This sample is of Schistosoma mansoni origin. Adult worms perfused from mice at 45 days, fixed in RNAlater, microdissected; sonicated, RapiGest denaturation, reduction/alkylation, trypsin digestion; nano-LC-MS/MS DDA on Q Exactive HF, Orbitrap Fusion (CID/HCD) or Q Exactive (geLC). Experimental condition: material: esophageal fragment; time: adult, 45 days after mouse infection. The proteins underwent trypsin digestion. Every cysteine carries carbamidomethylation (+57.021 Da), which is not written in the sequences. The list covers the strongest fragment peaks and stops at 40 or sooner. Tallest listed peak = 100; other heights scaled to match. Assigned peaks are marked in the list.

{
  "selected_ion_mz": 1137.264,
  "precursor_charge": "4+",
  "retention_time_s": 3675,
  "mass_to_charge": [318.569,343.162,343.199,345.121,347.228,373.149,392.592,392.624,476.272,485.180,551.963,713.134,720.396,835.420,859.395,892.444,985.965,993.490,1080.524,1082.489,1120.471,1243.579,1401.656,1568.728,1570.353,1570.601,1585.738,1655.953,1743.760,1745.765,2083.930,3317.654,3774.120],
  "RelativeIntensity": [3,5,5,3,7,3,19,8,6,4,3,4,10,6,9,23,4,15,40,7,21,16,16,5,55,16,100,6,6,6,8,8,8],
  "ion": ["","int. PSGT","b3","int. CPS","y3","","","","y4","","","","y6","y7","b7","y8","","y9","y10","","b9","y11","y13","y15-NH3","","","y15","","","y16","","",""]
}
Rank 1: KVDNCEITCPSGMHLNLLSENCEVCPSGTYSTGDMLEVTK [90%]
Formula: C186H301N51O69S6
Monoisotopic mass: 4544.9936 Da
Explained intensity: 64%
Bond coverage: 14 of 39
Protein: MRH domain-containing protein (A0A3Q0KQP6)
Protein positions: 60-99
Protein's organism: Schistosoma mansoni
Precursor neutral mass: 4545.027 Da